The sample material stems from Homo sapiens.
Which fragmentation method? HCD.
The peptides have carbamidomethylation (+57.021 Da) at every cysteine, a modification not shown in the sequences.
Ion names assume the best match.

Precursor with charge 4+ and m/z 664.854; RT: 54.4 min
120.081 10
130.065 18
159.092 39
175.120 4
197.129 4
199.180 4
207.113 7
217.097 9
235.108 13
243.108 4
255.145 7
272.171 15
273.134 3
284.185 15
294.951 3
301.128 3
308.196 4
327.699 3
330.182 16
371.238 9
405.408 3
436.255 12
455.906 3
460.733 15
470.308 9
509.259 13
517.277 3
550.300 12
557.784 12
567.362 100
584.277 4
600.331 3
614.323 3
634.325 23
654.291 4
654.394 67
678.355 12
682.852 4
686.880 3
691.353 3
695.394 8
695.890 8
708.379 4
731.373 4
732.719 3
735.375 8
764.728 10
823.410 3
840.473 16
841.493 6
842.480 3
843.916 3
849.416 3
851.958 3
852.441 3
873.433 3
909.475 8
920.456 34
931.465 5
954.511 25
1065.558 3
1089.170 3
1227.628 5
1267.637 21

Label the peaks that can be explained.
[(175.120, "y1 +R"), (272.171, "y2 +P"), (371.238, "y3 +V"), (470.308, "y4 +V"), (567.362, "y5 +P"), (284.185, "y5 2+"), (654.394, "y6 +S"), (327.699, "y6 2+"), (840.473, "y7 +W"), (954.511, "y8 +N"), (695.394, "y12 2+"), (235.108, "b2 +FS"), (931.465, "b9"), (1267.637, "b13"), (634.325, "b13 2+"), (682.852, "b14 2+ +P"), (731.373, "b15 2+ +P"), (851.958, "b17 2+ +LQ"), (255.145, "y2-NH3"), (1065.558, "y9-NH3"), (686.880, "y12-NH3 2+"), (217.097, "b2-H2O"), (330.182, "b3-H2O"), (207.113, "a2"), (197.129, "int. PV"), (243.108, "int. QN"), (273.134, "int. NW-CO"), (301.128, "int. NW"), (308.196, "int. PPL"), (436.255, "int. PPLQ"), (550.300, "int. PPLQN"), (584.277, "int. PDSGAR"), (120.081, "imm. F"), (159.092, "imm. W"), (695.890, "y12 2+ isotope")]

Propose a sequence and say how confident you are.
FSLPDSGARPPAAPPLQNWSPVVPR
Assignment confidence: 99%

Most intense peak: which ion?
The m/z 567.362 peak is y5, meaning the last 5 residues (PVVPR), charge 1+.

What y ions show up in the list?
y1, y2, y3, y4, y5, y6, y7, y8 and y12.

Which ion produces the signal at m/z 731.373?
The signal at m/z 731.373 corresponds to b15 2+, namely the first 15 residues (FSLPDSGARPPAAPP), charge 2+.